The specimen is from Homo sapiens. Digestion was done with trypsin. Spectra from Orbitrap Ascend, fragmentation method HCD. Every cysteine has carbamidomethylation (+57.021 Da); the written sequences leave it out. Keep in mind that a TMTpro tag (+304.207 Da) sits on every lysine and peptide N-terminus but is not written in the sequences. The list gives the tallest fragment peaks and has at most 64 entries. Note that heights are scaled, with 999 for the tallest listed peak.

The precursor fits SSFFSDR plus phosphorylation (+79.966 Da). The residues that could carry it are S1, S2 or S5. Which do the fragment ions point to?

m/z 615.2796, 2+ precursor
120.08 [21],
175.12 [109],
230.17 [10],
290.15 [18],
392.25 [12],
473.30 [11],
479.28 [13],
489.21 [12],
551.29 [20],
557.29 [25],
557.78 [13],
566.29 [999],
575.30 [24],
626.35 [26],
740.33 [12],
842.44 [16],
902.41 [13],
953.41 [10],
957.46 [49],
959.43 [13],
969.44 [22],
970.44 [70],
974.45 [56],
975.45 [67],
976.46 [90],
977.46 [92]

The modified residue is S5: SSFFS(ph)DR. b2 at 479.28 and b3 at 626.35 will fit S5 but will not fit S2. What is seen for b1 at 392.25, b2 at 479.28 and b3 at 626.35 fits S5 and does not fit S1.

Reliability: very strong, 98%
Fragment assignments:
120.08	imm F
175.12	y1
290.15	y2
392.25	b1
479.28	b2
566.29	precursor-H3PO4^2
626.35	b3
740.33	y6-H3PO4
842.44	b5-H3PO4
957.46	b6-H3PO4